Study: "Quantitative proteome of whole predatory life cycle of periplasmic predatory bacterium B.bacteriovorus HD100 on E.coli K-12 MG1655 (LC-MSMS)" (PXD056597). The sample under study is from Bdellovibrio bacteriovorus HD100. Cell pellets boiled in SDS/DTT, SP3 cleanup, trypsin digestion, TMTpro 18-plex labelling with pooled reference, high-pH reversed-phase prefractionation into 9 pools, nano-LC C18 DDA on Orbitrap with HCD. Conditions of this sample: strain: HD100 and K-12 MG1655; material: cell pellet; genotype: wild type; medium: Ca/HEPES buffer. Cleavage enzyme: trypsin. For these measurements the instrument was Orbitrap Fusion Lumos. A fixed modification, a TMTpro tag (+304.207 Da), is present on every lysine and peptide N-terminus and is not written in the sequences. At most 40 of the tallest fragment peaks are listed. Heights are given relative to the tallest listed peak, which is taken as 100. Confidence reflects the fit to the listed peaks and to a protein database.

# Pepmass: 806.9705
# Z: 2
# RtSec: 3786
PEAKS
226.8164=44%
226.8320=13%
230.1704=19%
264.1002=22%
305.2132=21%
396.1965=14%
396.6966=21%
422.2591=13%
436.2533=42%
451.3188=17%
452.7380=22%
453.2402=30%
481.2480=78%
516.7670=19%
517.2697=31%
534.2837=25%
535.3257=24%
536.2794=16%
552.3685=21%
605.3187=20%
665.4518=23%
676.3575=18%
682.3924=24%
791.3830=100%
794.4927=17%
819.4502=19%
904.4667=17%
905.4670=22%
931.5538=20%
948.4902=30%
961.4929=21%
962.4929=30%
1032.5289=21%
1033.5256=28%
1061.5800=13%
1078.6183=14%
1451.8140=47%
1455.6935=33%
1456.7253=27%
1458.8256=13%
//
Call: MVFHEITK [99%]
Molecular formula: C62[13C]14H123N13[15N]4O18S | Calculated monoisotopic mass: 1611.9304 Da | Intensity explained: 27% | Cleavages seen: 7 of 7 | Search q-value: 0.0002 | Precursor neutral mass: 1611.926 Da | Residues the ladder does not order: none
Fragment assignments: 436.25 [b1] | 948.49 [b5] | 535.33 [b2] | 682.39 [b3] | 665.45 [y3] | 552.37 [y2] | 305.21 [cleaved tag] | 931.55 [y5] | 819.45 [b4] | 794.49 [y4] | 451.32 [y1] | 1078.62 [y6] | 1061.58 [b6]